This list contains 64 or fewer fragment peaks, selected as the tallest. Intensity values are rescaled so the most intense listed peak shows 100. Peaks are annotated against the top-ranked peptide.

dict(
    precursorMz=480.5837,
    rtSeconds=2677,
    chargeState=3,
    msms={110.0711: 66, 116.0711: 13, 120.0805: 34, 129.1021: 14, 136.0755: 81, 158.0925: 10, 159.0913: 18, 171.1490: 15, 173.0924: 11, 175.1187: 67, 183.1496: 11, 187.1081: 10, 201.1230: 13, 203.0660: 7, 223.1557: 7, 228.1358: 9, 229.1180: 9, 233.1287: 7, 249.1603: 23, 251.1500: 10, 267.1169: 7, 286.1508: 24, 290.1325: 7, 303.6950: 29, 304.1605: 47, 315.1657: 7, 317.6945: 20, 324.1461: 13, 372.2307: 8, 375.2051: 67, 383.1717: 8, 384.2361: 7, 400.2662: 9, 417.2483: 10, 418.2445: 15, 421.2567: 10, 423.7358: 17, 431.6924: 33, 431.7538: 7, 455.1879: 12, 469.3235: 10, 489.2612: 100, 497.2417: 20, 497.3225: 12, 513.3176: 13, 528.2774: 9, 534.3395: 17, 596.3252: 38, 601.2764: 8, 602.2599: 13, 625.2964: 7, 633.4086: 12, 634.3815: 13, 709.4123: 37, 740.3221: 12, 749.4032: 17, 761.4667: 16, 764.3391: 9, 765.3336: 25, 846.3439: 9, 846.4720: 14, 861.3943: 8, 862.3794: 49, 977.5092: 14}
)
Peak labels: 110.07 -> imm(H), 136.08 -> imm(Y), 158.09 -> y1-NH3, 159.09 -> imm(W), 175.12 -> y1, 249.16 -> a2, 286.15 -> y2-NH3, 423.74 -> y7^2+, 455.19 -> internal-MWH, 596.33 -> y5, 709.41 -> y6, 846.47 -> y7
Call: LYMWHLVGHQR (65%)

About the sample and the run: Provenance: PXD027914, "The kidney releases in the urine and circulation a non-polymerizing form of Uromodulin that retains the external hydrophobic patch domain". Sample from Homo sapiens. Sample details: material: urine; method: Orbitrap Exploris 480, FAIMS 3 compensation voltages, 180 min gradient. Protein digestion was performed with trypsin. How were the ions fragmented? By HCD.